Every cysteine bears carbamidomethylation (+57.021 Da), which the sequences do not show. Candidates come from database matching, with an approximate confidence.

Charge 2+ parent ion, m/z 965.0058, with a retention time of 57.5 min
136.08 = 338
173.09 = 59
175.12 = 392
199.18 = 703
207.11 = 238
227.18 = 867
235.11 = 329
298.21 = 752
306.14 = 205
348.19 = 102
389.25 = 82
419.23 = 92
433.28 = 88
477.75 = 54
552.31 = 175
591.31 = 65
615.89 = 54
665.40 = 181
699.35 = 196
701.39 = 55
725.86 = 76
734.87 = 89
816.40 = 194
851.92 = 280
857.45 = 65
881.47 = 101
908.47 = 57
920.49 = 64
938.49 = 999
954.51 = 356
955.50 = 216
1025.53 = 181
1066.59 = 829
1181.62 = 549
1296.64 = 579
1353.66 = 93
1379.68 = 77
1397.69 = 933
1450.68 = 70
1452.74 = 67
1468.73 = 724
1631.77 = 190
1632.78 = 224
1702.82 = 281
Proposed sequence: LLAYATDDKGSELYTIR, 99%
Modified residues: none; Calculated mass: 1927.9891 Da; Mass error: +4.1 ppm; Backbone bonds with an ion: 14 of 16; Residues whose order the peaks leave open: S11-E12, T15-I16
Fragment matches: 136.08 Imm-Y, 173.09 AT internal, 175.12 y1+, 199.18 a2+, 207.11 AY-CO internal, 227.18 b2+, 235.11 AY internal, 298.21 b3+, 306.14 AYA internal, 348.19 LAY internal, 389.25 y3+, 419.23 LAYA internal, 552.31 y4+, 591.31 y10++, 665.40 y5+, 699.35 y12++, 725.86 y13-H2O++, 734.87 y13++, 816.40 y14++, 851.92 y15++, 881.47 y7+, 908.47 y16++, 920.49 y8-H2O+, 938.49 y8+, 1066.59 y9+, 1181.62 y10+, 1296.64 y11+, 1379.68 y12-H2O+, 1397.69 y12+, 1468.73 y13+, 1631.77 y14+, 1632.78 y14+ iso1, 1702.82 y15+

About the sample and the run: The sample was taken from Hyphomicrobium sp. MC8b. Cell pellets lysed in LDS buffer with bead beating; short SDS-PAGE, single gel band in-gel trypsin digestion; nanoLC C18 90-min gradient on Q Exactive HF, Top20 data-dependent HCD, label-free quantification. The sample: strain: MC8b; material: cells; medium: mineral minimal medium; time: exponential phase; genome: PRJEB40967. The enzyme used for digestion was trypsin. The instrument in this experiment was Q Exactive HF.